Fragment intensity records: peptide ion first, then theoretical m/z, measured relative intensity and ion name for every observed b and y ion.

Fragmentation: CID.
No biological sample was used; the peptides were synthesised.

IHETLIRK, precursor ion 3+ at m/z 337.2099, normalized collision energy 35
1) (147.113,2) [y1]
2) (208.653,2) [y3++]
3) (241.124,2) [b4++]
4) (251.150,14) [b2]
5) (265.195,2) [y4++]
6) (303.214,5) [y2]
7) (315.719,8) [y5++]
8) (380.193,25) [b3]
9) (416.298,13) [y3]
10) (432.259,7) [b7++]
11) (448.769,100) [y7++]
12) (481.241,6) [b4]
13) (529.382,2) [y4]
14) (594.325,2) [b5]
15) (630.430,2) [y5]

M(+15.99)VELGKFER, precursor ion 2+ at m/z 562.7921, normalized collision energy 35
1) (175.119,14) [y1]
2) (247.111,19) [b2]
3) (304.162,10) [y2]
4) (375.219,14) [y6++]
5) (376.154,52) [b3]
6) (439.740,24) [y7++]
7) (451.230,38) [y3]
8) (489.238,24) [b4]
9) (546.259,10) [b5]
10) (579.325,14) [y4]
11) (636.346,100) [y5]
12) (749.430,81) [y6]
13) (878.473,90) [y7]
14) (950.465,24) [b8]
15) (977.541,5) [y8]

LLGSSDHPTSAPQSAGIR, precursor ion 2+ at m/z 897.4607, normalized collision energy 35
1) (345.224,2) [y3]
2) (416.262,1) [y4]
3) (503.294,2) [y5]
4) (542.791,2) [y11++]
5) (573.288,2) [b6]
6) (611.320,6) [y12++]
7) (710.347,35) [b7]
8) (712.350,5) [y14++]
9) (728.405,36) [y7]
10) (755.866,2) [y15++]
11) (784.377,20) [y16++]
12) (799.442,10) [y8]
13) (807.400,2) [b8]
14) (840.919,5) [y17++]
15) (886.474,8) [y9]
16) (908.447,1) [b9]
17) (987.522,8) [y10]
18) (995.479,3) [b10]
19) (1066.516,20) [b11]
20) (1084.575,100) [y11]
21) (1221.633,11) [y12]
22) (1291.628,1) [b13]
23) (1336.660,2) [y13]
24) (1449.697,2) [b15]
25) (1619.802,2) [b17]

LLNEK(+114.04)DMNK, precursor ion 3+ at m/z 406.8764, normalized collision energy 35
1) (147.113,2) [y1]
2) (227.175,26) [b2]
3) (261.156,6) [y2]
4) (341.218,4) [b3]
5) (356.703,9) [b5++]
6) (375.184,14) [y5++]
7) (392.196,21) [y3]
8) (414.217,3) [b6++]
9) (439.705,10) [y6++]
10) (470.261,7) [b4]
11) (479.737,7) [b7++]
12) (496.727,100) [y7++]
13) (507.223,28) [y4]
14) (536.758,3) [b8++]
15) (553.269,42) [y8++]
16) (749.361,7) [y5]

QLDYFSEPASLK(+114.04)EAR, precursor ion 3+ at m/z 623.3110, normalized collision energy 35
1) (242.150,2) [b2]
2) (246.156,11) [y2]
3) (309.172,4) [y4++]
4) (357.177,1) [b3]
5) (365.714,4) [y5++]
6) (375.199,10) [y3]
7) (409.230,16) [y6++]
8) (444.749,2) [y7++]
9) (493.275,100) [y8++]
10) (520.240,1) [b4]
11) (557.796,8) [y9++]
12) (601.312,52) [y10++]
13) (617.337,19) [y4]
14) (667.309,2) [b5]
15) (674.846,59) [y11++]
16) (730.421,5) [y5]
17) (747.367,1) [b12++]
18) (756.378,16) [y12++]
19) (811.888,3) [b13++]
20) (813.892,15) [y13++]
21) (817.453,9) [y6]
22) (847.407,3) [b14++]
23) (870.434,2) [y14++]
24) (883.383,4) [b7]
25) (888.490,4) [y7]
26) (985.543,11) [y8]

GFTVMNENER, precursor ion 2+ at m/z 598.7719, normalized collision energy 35
1) (205.097,4) [b2]
2) (304.162,4) [y2]
3) (306.145,16) [b3]
4) (396.669,4) [y6++]
5) (405.213,12) [b4]
6) (418.204,16) [y3]
7) (446.203,4) [y7++]
8) (496.727,41) [y8++]
9) (536.254,16) [b5]
10) (547.247,16) [y4]
11) (650.297,4) [b6]
12) (661.290,65) [y5]
13) (779.339,4) [b7]
14) (792.331,100) [y6]
15) (891.399,27) [y7]
16) (893.382,2) [b8]
17) (992.447,12) [y8]
18) (1022.425,4) [b9]

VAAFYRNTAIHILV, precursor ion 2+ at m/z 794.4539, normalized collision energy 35
1) (481.313,6) [y4]
2) (594.397,2) [y5]
3) (600.348,2) [y10++]
4) (622.830,99) [b11++]
5) (665.434,8) [y6]
6) (679.372,100) [b12++]
7) (735.914,65) [b13++]
8) (744.920,2) [y13++]
9) (923.473,2) [b8]
10) (994.510,5) [b9]
11) (1107.595,37) [b10]
12) (1244.653,3) [b11]